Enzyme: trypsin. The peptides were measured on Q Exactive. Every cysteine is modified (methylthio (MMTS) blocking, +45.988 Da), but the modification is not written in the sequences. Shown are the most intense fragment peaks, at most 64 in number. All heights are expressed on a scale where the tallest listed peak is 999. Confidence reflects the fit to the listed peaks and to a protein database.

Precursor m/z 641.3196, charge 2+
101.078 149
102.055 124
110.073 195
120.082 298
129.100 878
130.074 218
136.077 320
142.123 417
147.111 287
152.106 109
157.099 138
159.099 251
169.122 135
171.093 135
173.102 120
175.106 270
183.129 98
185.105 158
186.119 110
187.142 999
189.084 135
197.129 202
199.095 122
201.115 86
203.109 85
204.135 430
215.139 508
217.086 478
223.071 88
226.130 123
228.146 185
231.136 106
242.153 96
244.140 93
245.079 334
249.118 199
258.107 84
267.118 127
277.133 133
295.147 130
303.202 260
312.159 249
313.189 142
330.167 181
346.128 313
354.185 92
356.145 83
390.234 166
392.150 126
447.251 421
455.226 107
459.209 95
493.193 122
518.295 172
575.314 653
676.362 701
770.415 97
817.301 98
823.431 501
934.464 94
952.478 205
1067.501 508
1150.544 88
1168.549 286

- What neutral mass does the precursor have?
  The m/z less the proton mass (1.00728), all multiplied by 2, is 1280.625 Da.

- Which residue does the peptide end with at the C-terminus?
  Lysine (K).

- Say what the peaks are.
  147.111 y1; 204.135 y2; 303.202 y3; 390.234 y4; 447.251 y5; 518.295 y6; 575.314 y7; 676.362 y8; 823.431 y9; 952.478 y10; 1067.501 y11; 1168.549 y12; 215.139 b2; 330.167 b3; 459.209 b4; 934.464 y10-H2O; 1150.544 y12-H2O; 197.129 b2-H2O; 312.159 b3-H2O; 187.142 a2; 245.079 int(DE); 346.128 int(TDE); 493.193 int(TDEF); 102.055 immonium E; 120.082 immonium F

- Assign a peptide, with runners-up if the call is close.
  ITDEFTGAGSVGK
P(correct): 99%
Other candidates: nothing close